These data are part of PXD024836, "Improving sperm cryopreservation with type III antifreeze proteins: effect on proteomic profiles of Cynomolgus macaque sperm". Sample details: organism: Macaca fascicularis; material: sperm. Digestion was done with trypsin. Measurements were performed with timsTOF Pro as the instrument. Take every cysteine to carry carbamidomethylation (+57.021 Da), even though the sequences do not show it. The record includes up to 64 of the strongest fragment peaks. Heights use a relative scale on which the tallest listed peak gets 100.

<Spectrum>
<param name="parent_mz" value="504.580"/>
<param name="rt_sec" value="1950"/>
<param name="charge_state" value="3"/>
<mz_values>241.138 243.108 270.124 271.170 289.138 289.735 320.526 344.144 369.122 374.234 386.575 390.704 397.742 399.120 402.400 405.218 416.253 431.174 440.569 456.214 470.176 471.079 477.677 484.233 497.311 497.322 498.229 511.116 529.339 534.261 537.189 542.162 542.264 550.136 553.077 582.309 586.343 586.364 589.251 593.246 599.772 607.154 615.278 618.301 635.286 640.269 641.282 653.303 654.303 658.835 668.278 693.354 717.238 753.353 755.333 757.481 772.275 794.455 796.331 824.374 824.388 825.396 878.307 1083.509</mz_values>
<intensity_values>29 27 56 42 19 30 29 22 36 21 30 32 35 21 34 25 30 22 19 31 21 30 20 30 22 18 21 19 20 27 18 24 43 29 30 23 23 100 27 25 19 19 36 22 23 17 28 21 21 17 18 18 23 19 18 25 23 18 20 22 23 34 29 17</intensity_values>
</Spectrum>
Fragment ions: 416.253 [y(4)], 529.339 [y(5) +I], 586.364 [y(6) +G], 794.455 [y(8) +AH], 397.742 [y(8)^2], 1083.509 [y(10) +EC], 542.264 [y(10)^2], 271.170 [y(2)-NH3]
Assignment: EWIECAHGIGAIR
Estimated confidence: probable, 90%
Competing matches: none
Modified residues: only the fixed ones
Theoretical neutral mass: 1510.7351 Da
Share of listed intensity explained: 18%
Cleavages seen: 5 of 12
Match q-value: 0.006
Observed mass: 1510.718 Da
Stretches of unproven order: E1-I3, E4-C5, A6-H7, G10-R13